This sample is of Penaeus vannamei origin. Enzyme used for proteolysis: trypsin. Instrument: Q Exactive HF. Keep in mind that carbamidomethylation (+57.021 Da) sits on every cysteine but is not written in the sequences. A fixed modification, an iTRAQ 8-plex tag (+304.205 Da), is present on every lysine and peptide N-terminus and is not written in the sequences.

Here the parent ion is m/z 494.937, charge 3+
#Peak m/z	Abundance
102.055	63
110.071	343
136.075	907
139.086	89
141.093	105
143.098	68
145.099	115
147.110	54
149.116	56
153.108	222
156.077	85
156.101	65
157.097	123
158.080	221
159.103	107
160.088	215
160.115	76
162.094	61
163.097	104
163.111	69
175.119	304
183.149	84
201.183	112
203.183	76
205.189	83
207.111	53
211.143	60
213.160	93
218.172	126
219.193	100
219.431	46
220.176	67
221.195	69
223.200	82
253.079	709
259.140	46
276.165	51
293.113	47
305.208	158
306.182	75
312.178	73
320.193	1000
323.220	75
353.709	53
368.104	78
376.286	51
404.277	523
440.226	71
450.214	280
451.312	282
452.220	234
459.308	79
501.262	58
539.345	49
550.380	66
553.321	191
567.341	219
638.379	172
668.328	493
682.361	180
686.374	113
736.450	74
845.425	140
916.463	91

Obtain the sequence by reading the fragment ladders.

The neutral mass of the precursor (m/z 494.937, 3+) is 1481.789 Da.

y fragments, read from the C-terminus, starting with one water and one proton (19.018):
y1 175.119: +156.101 = R
y2 312.178: +137.059 = H
y4 553.321: +241.143 = tentatively L/I + Q, order unknown
y5 682.361: +129.040 = E
y6 845.425: +163.064 = Y
y7 916.463: +71.038 = A
Step from the last y ion to MH+: 566.33 = tentatively V + Y, after taking off the terminal +304.21, order unknown

Starting from a proton (1.007), the b series reads from the N-terminus:
b1 404.277: +403.270 = V with the terminal +304.21
b2 567.341: +163.064 = Y
b3 638.379: +71.038 = A

Partial sequence: VYAYE{241.143}HR.

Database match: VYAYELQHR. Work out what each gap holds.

LQ weighs 241.143, for the gap of 241.143.
The whole peptide comes to 1481.793 Da, against 1481.789 measured.

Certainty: near certain
Peak labels: [(102.055, "immonium E"), (110.071, "immonium H"), (136.075, "immonium Y"), (175.119, "y1"), (312.178, "y2"), (376.286, "a1"), (404.277, "b1"), (539.345, "a2"), (553.321, "y4"), (567.341, "b2"), (638.379, "b3"), (682.361, "y5"), (845.425, "y6"), (916.463, "y7")]